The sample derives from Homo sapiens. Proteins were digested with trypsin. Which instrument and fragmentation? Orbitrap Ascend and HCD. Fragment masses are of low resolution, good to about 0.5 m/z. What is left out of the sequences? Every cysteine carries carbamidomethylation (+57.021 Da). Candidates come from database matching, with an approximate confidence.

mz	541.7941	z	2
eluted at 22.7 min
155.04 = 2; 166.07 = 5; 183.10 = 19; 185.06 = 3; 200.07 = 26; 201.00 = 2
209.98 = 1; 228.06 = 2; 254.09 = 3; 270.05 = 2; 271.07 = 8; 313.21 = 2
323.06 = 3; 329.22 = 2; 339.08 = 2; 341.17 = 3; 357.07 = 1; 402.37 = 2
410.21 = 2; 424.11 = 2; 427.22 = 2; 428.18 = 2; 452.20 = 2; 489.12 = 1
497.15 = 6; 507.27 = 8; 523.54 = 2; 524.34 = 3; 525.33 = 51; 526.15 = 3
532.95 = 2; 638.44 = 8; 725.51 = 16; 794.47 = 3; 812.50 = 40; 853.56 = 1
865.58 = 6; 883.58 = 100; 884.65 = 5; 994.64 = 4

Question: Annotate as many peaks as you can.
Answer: 183.10 b2-NH3; 185.06 y1; 200.07 b2; 271.07 b3; 329.22 y3; 341.17 b4-NH3; 507.27 y5-H2O; 525.33 y5; 526.15 y5 isotope; 638.44 y6; 725.51 y7; 812.50 y8; 865.58 y9-H2O; 883.58 y9; 884.65 y9 isotope; 994.64 y10-NH3

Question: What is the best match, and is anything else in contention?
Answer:
  AQASSIPVGSR(+10.01) (very high, 99%)

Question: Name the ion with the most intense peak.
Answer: The ion y9 gives the peak at m/z 883.58; it corresponds to the last 9 residues (ASSIPVGSR), charge 1+.